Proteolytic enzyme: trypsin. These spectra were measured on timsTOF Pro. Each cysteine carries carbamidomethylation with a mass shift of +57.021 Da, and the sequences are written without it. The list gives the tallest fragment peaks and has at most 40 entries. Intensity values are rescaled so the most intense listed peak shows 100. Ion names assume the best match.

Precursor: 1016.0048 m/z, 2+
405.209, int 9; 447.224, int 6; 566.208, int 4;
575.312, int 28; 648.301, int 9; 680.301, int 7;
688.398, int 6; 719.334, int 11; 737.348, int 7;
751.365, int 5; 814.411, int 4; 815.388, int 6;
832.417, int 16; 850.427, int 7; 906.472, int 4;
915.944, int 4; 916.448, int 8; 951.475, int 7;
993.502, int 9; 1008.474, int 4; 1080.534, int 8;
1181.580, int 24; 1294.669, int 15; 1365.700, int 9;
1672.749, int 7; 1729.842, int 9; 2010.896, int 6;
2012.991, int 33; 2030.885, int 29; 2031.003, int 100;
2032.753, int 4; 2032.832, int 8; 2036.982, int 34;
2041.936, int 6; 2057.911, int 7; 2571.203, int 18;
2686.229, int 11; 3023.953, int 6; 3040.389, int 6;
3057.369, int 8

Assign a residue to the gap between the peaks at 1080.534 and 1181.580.
Taking the difference yields 101.046, in agreement with threonine (T), residue mass 101.048.

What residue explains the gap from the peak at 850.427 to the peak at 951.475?
Between the peaks lies a gap of 101.048, matching threonine (T), for which the residue mass is 101.048.

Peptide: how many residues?
20 residues.

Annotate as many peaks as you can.
mz,ion
405.209,y4+
575.312,y6+ +GL
688.398,y7+ +I
906.472,y9+ +SM
993.502,y10+ +S
1080.534,y11+ +S
1181.580,y12+ +T
1294.669,y13+ +I
1365.700,y14+ +A
1729.842,y17+ +YNS
915.944,y18++ +T
737.348,b7+
850.427,b8+ +I
951.475,b9+ +T
447.224,b4-H2O+
648.301,b6-H2O+
719.334,b7-H2O+
832.417,b8-H2O+
2031.003,precursor+

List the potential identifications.
1. TVTYNSAITSSSMIGLNSGK: 99%

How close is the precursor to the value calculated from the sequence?
Theory gives m/z 1016.0068; the error is then -2.0 ppm.

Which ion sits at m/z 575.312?
The signal at m/z 575.312 corresponds to y6+, namely the last 6 residues (GLNSGK), charge 1+.

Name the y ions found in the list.
y4, y6, y7, y9, y10, y11, y12, y13, y14, y17 and y18.